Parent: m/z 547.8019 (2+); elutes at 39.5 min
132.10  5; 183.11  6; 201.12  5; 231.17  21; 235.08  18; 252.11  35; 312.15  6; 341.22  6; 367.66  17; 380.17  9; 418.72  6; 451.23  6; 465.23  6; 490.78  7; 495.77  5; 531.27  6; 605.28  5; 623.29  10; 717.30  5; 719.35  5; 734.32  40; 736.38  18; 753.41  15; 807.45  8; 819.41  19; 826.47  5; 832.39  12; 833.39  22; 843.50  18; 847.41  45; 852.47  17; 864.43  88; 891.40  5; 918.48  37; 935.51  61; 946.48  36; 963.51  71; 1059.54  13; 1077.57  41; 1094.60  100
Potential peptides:
  NHQKDIQVL | confident, 99%
PTMs: none
Protein: E3 ubiquitin-protein transferase RMND5A (RMND5A, Q9H871)
Protein positions: 226-234
Fragment assignments: 132.10: y1, 231.17: y2, 235.08: b2-NH3, 252.11: b2, 312.15: b5++, 341.22: y3-H2O, 380.17: b3, 490.78: y8++, 605.28: b5-H2O, 623.29: b5, 719.35: b6-NH3, 736.38: b6, 826.47: y7-NH3, 843.50: y7, 847.41: b7-NH3, 864.43: b7, 946.48: b8-NH3, 1094.60: parent

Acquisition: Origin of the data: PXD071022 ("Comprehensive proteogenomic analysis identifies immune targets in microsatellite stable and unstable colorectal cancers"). Species sampled: Homo sapiens. The sample: material: primary tumor tissue (colon); clinical group: colorectal adenocarcinoma; extract: HLA class I peptides (W6/32 immunoprecipitation). Undigested sample; no protease applied. The instrument in this experiment was Orbitrap Ascend.